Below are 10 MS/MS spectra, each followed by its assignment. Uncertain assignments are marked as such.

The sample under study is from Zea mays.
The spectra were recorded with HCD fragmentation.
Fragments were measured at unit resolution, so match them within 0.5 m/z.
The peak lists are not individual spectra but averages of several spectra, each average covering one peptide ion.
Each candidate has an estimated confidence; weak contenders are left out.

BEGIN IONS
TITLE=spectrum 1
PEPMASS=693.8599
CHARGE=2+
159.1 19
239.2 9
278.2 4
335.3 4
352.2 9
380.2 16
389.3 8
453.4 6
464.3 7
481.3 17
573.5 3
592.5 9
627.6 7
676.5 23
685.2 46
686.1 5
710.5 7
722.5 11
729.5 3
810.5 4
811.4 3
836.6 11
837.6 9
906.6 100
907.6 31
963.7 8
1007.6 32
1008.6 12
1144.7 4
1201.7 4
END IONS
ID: NAGHTPVTIFSSR (confidence 99%)
What each peak is:
a4 352.2
b4 380.2
a5 453.4
b5-NH3 464.3
b5 481.3
y5-NH3 or y11-H2O^2 592.5
p-H2O^2 685.2
y6 710.5
y8 906.6
y8 iso1 907.6
y9 1007.6
y9 iso1 1008.6
y10 1144.7
y11 1201.7

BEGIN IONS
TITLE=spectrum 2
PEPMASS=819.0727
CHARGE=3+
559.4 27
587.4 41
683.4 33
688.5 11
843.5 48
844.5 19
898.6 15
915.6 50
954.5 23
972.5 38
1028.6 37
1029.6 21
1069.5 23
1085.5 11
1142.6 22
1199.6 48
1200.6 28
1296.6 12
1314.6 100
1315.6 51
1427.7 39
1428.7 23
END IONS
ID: LPGYGVLTNIIN[+0.9840]GGLEC[+57.0215]GHGADAR (confidence 85%)
What each peak is:
a6 559.4
b6 587.4
y7 683.4
y8 843.5
y8 iso1 844.5
b9-NH3 898.6
b9 or b18^2 915.6
y9-H2O 954.5
y9 972.5
b10 1028.6
b10 iso1 1029.6
y10 1085.5
y11 1142.6
y12 1199.6
y12 iso1 1200.6
y13-H2O 1296.6
y13 1314.6
y13 iso1 1315.6
y14 1427.7
y14 iso1 1428.7

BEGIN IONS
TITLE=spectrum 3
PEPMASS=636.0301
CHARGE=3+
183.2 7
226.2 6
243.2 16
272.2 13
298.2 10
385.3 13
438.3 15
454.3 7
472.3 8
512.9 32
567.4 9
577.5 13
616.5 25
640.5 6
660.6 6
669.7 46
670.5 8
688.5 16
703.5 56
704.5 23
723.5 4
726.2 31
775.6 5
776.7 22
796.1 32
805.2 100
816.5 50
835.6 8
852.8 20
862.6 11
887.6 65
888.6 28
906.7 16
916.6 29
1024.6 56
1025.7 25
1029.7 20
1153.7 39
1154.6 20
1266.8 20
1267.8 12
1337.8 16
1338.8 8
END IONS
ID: LALGTLALEHALSSGSPIR (confidence 99%)
What each peak is:
b3 298.2
y3 385.3
b5-H2O 438.3
y4-H2O 454.3
y4 472.3
y10^2 512.9
y11^2 577.5
y6 616.5
b7 640.5
y13-H2O^2 660.6
y13^2 669.7
y7 703.5
y7 iso1 704.5
y14^2 726.2
y15^2 776.7
y16-H2O^2 796.1
y16^2 805.2
y8 816.5
y17-H2O^2 852.8
y9 887.6
y9 iso1 888.6
y10 1024.6
y10 iso1 1025.7
y11 1153.7
y11 iso1 1154.6
y12 1266.8
y12 iso1 1267.8
y13 1337.8
y13 iso1 1338.8

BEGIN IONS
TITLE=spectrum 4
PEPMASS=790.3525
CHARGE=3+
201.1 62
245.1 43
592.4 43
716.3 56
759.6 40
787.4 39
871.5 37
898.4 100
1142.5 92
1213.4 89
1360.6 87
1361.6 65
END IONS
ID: QFGGGYGADGVFADEAEAQQHSK (confidence 60%)
What each peak is:
b18^2 or y17-H2O^2 871.5
y8 898.4
y10 1142.5
y11 1213.4
y12 1360.6
y12 iso1 1361.6

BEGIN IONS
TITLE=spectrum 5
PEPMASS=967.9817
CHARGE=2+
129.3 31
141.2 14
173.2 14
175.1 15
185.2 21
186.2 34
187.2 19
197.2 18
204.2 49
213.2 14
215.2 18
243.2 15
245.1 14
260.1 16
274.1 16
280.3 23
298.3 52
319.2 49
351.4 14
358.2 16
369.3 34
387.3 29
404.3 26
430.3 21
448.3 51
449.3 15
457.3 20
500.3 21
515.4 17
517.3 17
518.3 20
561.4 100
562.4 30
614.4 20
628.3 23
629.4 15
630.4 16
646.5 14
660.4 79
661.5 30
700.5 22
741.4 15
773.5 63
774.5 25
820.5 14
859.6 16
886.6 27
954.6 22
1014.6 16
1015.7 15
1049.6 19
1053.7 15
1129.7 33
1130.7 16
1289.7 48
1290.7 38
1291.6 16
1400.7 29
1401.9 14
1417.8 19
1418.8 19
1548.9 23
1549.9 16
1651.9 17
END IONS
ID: LTTAMQC[+57.0215]DQIIVLEDGK (confidence 99%)
What each peak is:
y2-H2O 186.2
b2-H2O 197.2
y2 204.2
b2 215.2
b3-H2O 298.3
y3 319.2
b4-H2O 369.3
b4 387.3
y4-H2O 430.3
y4 448.3
y4 iso1 449.3
b5-H2O 500.3
b5 518.3
y5 561.4
y5 iso1 562.4
b6-H2O 628.3
b6 646.5
y6 660.4
y6 iso1 661.5
y12-H2O^2 700.5
y7 773.5
y7 iso1 774.5
y8 886.6
y9 1014.6
b9 1049.6
y10 1129.7
y10 iso1 1130.7
y11 1289.7
y11 iso1 1290.7
y12-NH3 1400.7
y12-NH3 iso1 1401.9
y12 1417.8
y12 iso1 1418.8
y13 1548.9
y13 iso1 1549.9

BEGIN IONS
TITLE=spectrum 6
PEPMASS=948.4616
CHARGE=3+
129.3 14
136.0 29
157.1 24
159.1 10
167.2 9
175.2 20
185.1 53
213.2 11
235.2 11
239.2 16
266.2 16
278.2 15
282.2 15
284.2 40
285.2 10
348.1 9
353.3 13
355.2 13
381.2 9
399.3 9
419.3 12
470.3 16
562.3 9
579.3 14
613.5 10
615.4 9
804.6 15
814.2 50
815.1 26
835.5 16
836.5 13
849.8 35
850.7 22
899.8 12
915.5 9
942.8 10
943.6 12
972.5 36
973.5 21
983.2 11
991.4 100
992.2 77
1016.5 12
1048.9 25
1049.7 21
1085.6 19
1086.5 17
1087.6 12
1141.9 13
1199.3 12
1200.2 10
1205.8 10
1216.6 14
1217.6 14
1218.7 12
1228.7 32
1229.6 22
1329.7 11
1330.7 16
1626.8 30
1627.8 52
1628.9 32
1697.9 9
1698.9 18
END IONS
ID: LAVYNSVDPSVAPSLLMLHQ[+0.9840]QC[+57.0215]EDR (confidence 50%); else LAVYNSVDPSVAPSLLMLHQQ[+0.9840]C[+57.0215]EDR (confidence 50%)
Positional isomers that this scan does not fully resolve.
What each peak is under the best match:
immonium Y 136.0
a2 or y1-H2O 157.1
b2-H2O 167.2
y1 175.2
b2 185.1
b3-H2O 266.2
b3 284.2
y3 or a4 419.3
y4-NH3 562.3
y4 579.3
b16^2 or y13^2 814.2
y14^2 849.8
y15^2 899.8
y7 973.5
y17^2 991.4
y18^2 1048.9
y8 1086.5
y8 iso1 1087.6
y21^2 1199.3
b12 1216.6
b16 1626.8
y13 1627.8
y13 iso1 1628.9
y14 1698.9

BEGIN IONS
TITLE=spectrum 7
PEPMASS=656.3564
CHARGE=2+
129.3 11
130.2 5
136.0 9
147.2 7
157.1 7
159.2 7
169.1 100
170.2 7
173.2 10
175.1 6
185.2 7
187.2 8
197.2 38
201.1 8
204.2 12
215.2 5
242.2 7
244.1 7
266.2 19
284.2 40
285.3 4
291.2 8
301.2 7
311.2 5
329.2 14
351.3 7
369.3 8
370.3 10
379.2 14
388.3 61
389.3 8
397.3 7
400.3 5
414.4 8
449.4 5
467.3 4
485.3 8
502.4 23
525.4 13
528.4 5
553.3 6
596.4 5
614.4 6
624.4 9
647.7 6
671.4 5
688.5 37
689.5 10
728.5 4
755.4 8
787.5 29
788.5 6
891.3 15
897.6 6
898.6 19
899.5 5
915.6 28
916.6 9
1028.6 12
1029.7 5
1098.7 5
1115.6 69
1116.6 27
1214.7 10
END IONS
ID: PVSIQVWNPSGK (confidence 99%)
What each peak is:
y1 147.2
immonium W 159.2
a2 169.1
y2-NH3 187.2
b2 197.2
y2 204.2
b3-H2O 266.2
b3 284.2
y3 291.2
a4 369.3
y4-H2O 370.3
b4-H2O 379.2
y4 388.3
y4 iso1 389.3
b4 397.3
y5-NH3 485.3
y5 502.4
b5 525.4
a6 596.4
b6 624.4
y6-NH3 671.4
y6 688.5
y6 iso1 689.5
y7 787.5
y7 iso1 788.5
y8-H2O 897.6
y8-NH3 898.6
y8-NH3 iso1 899.5
y8 915.6
y8 iso1 916.6
y9 1028.6
y9 iso1 1029.7
y10-NH3 1098.7
y10 1115.6
y10 iso1 1116.6
y11 1214.7

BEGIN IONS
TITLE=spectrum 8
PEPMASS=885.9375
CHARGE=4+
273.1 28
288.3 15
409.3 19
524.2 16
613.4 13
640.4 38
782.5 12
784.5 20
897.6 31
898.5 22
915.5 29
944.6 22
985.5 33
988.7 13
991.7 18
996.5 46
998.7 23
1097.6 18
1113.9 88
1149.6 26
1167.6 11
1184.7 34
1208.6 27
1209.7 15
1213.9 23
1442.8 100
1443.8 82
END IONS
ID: NTGIWDEVSISISGPVNITDPHLVSTFHDDFK (confidence 90%)
What each peak is:
b3 273.1
y3 409.3
y4 524.2
b8 915.5
b9-NH3 985.5
y8 996.5
b10-H2O 1097.6
y20^2 1113.9
b11-H2O 1184.7
y10 1208.6
y10 iso1 1209.7
y22^2 1213.9
y12 1442.8
y12 iso1 1443.8

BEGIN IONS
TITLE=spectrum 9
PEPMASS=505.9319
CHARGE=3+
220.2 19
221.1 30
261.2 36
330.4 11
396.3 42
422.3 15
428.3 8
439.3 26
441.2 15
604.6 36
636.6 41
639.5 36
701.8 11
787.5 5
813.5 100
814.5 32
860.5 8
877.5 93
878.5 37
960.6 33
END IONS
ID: LLQHFPM[+15.9949]IVC[+57.0215]NK (confidence 90%)
What each peak is:
y2 261.2
y7^2 439.3
b5 639.5
y11^2 701.8
y7-NH3 860.5
y7 877.5
y7 iso1 878.5

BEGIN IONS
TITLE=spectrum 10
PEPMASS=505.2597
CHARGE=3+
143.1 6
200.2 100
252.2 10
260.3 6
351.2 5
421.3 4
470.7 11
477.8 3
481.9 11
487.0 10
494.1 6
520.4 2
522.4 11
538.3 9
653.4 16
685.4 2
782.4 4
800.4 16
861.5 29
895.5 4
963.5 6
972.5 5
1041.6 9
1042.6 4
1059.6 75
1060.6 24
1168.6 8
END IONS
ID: NLGAVPTSHDDFLK (confidence 90%)
What each peak is:
b3^2 143.1
a2 200.2
y2 260.3
y8^2 481.9
y4 522.4
b7 653.4
y7 861.5
y9-H2O 1041.6
y9 1059.6
y9 iso1 1060.6